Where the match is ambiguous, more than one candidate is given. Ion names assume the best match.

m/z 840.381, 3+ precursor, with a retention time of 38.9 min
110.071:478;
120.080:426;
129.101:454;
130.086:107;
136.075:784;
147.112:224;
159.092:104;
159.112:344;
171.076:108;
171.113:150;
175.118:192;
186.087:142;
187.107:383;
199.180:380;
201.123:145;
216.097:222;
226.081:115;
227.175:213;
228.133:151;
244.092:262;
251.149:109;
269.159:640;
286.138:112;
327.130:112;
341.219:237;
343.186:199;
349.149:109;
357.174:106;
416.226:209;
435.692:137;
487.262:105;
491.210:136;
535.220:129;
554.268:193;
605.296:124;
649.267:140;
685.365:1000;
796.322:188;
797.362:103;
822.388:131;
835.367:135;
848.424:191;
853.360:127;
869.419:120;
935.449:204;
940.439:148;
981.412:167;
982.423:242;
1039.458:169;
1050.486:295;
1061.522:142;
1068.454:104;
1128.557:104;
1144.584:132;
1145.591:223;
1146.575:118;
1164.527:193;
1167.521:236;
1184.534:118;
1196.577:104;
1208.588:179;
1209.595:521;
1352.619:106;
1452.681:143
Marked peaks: immonium H 110.071 | immonium F 120.080 | immonium Y 136.075 | a_2 159.112 | int. AN 186.087 | b_2 187.107 | int. QS 216.097 | y_2-18 251.149 | y_2 269.159 | int. PND 327.130 | y_6^2+ 343.186 | y_3 416.226 | y_4 487.262 | int. PNDHA 535.220 | int. PTAFH 554.268 | int. PNDHAN 649.267 | y_6 685.365 | b_8 835.367 | y_7 848.424 | y_8 935.449 | b_9 982.423 | b_10 1039.458 | y_9 1050.486 | y_10 1164.527 | b_11 1167.521 | y_12 1352.619
Best candidate: VSPNDHANFGQSTNDSYPTAFHL (prob. 0.99)
Mods: none; Share of listed intensity explained: 53%; Cleavages seen: 13 of 22; Specificity: one end was not made by the enzyme; Order taken from the database: V1-S2, P3-N8, S12-T13, P18-T19, H22-L23

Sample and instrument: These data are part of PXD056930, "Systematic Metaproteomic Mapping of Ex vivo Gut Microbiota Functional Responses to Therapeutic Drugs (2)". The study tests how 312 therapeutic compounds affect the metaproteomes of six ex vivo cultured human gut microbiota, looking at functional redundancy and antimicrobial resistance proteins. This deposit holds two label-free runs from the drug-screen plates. Conditions of this sample: organism: human gut metagenome; material: feces (ex vivo cultured gut microbiota). The proteins underwent trypsin digestion. Instrument used: Orbitrap Exploris 480. Fragmentation used: HCD.